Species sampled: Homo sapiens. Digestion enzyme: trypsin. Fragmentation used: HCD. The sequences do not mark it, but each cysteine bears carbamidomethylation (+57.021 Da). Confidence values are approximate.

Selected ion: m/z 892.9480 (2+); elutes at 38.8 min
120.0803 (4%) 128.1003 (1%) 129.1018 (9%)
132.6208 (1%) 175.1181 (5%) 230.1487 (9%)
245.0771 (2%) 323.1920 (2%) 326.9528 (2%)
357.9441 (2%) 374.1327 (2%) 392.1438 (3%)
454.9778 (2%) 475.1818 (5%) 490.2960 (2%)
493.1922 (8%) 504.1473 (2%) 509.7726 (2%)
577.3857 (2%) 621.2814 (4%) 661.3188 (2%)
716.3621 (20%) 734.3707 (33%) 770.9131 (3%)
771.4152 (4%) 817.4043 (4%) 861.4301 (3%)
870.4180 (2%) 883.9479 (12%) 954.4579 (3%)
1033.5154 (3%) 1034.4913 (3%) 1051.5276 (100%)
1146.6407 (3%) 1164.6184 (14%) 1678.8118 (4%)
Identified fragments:
mz,ion
175.1181,y1
661.3188,y6
817.4043,y8
954.4579,y9
1051.5276,y10
1164.6184,y11
770.9131,y14^2
245.0771,b2
392.1438,b3
493.1922,b4
621.2814,b5
734.3707,b6
1033.5154,y10-18
1034.4913,y10-17
374.1327,b3-18
475.1818,b4-18
716.3621,b6-18
883.9479,precursor-18^2
230.1487,int(TK)
120.0803,imm. F
771.4152,y14^2 iso1
Ranking:
#1 EDFTKIPHGVSGVQDR, almost certain
Mods: none
Precursor error: -2.2 ppm
Bonds covered: 9 of 15
Residues whose order the peaks leave open: E1-D2, G9-V10, S11-D15